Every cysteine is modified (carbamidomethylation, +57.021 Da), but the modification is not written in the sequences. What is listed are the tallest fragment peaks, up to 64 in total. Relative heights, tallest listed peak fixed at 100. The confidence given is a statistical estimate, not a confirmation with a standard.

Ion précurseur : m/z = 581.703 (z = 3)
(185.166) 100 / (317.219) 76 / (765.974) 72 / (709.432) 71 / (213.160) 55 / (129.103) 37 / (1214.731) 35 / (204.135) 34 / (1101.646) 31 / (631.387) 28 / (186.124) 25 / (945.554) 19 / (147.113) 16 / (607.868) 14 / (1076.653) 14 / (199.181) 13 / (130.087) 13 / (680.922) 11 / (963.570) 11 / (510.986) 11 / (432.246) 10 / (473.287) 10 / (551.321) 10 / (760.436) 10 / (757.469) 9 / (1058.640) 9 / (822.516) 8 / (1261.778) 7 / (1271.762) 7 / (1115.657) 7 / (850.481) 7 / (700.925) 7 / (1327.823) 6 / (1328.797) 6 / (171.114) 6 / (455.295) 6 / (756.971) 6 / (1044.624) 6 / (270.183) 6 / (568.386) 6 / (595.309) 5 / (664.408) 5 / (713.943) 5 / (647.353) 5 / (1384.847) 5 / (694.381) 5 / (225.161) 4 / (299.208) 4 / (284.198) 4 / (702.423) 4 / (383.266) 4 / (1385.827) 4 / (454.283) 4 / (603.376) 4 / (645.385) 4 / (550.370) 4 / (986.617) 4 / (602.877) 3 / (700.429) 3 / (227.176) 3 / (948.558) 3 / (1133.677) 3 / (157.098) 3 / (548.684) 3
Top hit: VLIGVGKLLRVYDLGK (very strong, 99%)
Modifications: none
Molecular formula: C82H143N21O20
Theoretical neutral mass: 1742.0818 Da
Matched intensity: 79%
Bond coverage: 15 of 15
Protein match: Splicing factor 3B subunit 3 (SF3B3, Q15393)
Protein positions: 959-974
Species: Homo sapiens
Precursor neutral mass: 1742.087 Da
Stretches of unproven order: none
Assigned peaks: y1 147.113, y2 204.135, y3 317.219, y4 432.246, y5 595.309, y6 694.381, y7 850.481, y8 963.570, y9 1076.653, y10++ 602.877, y11 1261.778, y11++ 631.387, y12++ 680.922, y13++ 709.432, y13+++ 473.287, y14++ 765.974, y14+++ 510.986, y15++ 822.516, y15+++ 548.684, b2 213.160, b4 383.266, b13++ 713.943, y1-H2O 129.103, y1-NH3 130.087, y2-H2O 186.124, y3-H2O 299.208, y8-H2O 945.554, y9-H2O 1058.640, y13-H2O++ 700.429, y13-NH3++ 700.925, y14-H2O++ 756.971, a2 185.166, GV internal 157.098, IG internal 171.114, LI-CO internal 199.181, LI internal 227.176, IGV internal 270.183, LIG internal 284.198, y10++ isotope 603.376, y14-H2O++ isotope 757.469

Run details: The sample was sourced from Homo sapiens. For digestion, trypsin was used. The method of fragmentation was HCD.